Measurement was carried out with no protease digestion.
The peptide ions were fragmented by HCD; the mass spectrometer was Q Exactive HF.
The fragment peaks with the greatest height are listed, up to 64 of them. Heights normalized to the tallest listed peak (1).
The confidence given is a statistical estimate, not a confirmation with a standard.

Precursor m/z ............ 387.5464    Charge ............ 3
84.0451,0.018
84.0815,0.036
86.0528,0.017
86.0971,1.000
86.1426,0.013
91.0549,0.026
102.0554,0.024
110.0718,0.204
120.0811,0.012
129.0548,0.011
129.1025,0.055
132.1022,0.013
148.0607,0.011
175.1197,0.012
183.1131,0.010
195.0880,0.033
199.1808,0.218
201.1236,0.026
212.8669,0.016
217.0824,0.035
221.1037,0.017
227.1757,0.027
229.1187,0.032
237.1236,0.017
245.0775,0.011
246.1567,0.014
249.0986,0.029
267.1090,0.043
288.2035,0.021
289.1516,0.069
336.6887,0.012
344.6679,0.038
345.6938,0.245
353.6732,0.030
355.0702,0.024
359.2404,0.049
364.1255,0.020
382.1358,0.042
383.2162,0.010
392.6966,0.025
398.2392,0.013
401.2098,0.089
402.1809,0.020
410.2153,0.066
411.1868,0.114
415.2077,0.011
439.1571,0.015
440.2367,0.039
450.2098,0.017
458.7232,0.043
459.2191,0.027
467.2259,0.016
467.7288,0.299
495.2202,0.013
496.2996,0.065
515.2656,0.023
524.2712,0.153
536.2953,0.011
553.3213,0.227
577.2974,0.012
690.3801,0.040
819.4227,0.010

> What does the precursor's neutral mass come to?
From (m/z − 1.00728) × 3 we get 1159.617 Da.

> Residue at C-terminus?
Leucine or isoleucine, symbol L/I.

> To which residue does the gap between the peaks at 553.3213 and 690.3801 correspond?
The observed gap, 137.0588, agrees with the residue mass of histidine (H), 137.0589.

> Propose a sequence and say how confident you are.
LLDEHGHARI
Assignment confidence: 99%
Other candidates: none in contention

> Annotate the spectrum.
- 84.0451: Imm-E-H2O
- 86.0971: Imm-L/I
- 102.0554: Imm-E
- 110.0718: Imm-H
- 132.1022: y1
- 195.0880: int. HG
- 199.1808: a2
- 201.1236: int. LD-CO
- 217.0824: int. DE-CO
- 227.1757: b2
- 229.1187: int. LD
- 245.0775: int. DE
- 249.0986: int. EH-H2O
- 267.1090: int. EH
- 288.2035: y2
- 345.6938: y6++
- 359.2404: y3
- 364.1255: int. DEH-H2O
- 382.1358: int. DEH
- 401.2098: y7-H2O++
- 410.2153: y7++
- 439.1571: int. DEHG
- 458.7232: y8-H2O++
- 459.2191: y8-NH3++
- 467.7288: y8++
- 495.2202: int. LDEH
- 496.2996: y4
- 515.2656: b9++
- 524.2712: y9++
- 536.2953: y5-NH3
- 553.3213: y5
- 690.3801: y6
- 819.4227: y7

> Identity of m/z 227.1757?
The peak at m/z 227.1757 is the ion b2, which here means the first 2 residues (LL), charge 1+.

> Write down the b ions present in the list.
b2 and b9.